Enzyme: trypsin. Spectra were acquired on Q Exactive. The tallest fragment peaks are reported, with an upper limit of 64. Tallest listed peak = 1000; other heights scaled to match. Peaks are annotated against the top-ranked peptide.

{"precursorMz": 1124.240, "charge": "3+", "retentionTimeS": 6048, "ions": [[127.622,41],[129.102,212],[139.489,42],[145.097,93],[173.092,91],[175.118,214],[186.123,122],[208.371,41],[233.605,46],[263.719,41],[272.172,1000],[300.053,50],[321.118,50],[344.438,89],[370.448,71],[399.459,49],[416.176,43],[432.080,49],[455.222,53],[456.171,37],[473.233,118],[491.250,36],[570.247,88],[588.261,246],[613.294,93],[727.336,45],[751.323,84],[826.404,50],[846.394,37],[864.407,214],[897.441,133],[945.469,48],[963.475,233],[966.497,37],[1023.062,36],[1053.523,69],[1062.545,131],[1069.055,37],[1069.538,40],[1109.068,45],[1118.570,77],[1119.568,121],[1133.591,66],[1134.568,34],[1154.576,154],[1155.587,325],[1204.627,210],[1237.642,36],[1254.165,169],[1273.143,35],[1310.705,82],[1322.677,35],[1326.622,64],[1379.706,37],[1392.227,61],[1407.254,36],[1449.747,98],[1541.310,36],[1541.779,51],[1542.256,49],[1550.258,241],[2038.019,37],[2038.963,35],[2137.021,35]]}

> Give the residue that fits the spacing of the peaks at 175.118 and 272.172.
The gap is 97.054, which matches proline (P), residue mass 97.053.

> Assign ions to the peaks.
175.118 [y1 +R]; 272.172 [y2 +P]; 613.294 [y5 +PED]; 727.336 [y6 +N]; 826.404 [y7 +V]; 897.441 [y8 +A]; 1053.523 [y10 +GV]; 1154.576 [y11 +T]; 1326.622 [y13 +GD]; 1069.055 [y20^2+]; 1119.568 [y21^2+ +T]; 1204.627 [y23^2+ +VA]; 1254.165 [y24^2+ +V]; 1310.705 [y25^2+ +L]; 1392.227 [y26^2+ +Y]; 1449.747 [y27^2+ +D]; 173.092 [b2 +TA]; 473.233 [b5 +DGK]; 588.261 [b6 +D]; 751.323 [b7 +Y]; 864.407 [b8 +L]; 963.475 [b9 +V]; 1062.545 [b10 +V]; 1133.591 [b11 +A]; 966.497 [b18^2+]; 1023.062 [b19^2+ +L]; 1109.068 [b21^2+ +GD]; 1237.642 [b24^2+ +TGV]; 1273.143 [b25^2+ +A]; 1322.677 [b26^2+ +V]; 1379.706 [b27^2+ +N]; 1550.258 [b30^2+ +PED]; 455.222 [b5-H2O]; 570.247 [b6-H2O]; 846.394 [b8-H2O]; 945.469 [b9-H2O]; 1541.779 [b30-NH3^2+]; 145.097 [a2]; 1118.570 [p-NH3^3+]; 186.123 [int. GK]; 416.176 [int. DGKD]; 456.171 [int. NPED]; 491.250 [int. DYLV]

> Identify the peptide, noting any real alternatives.
TADGKDYLVVATTRPETLLGDTGVAVNPEDPR
Conf.: high
Lower-ranked matches: none

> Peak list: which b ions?
b2, b5, b6, b7, b8, b9, b10, b11, b18, b19, b21, b24, b25, b26, b27 and b30.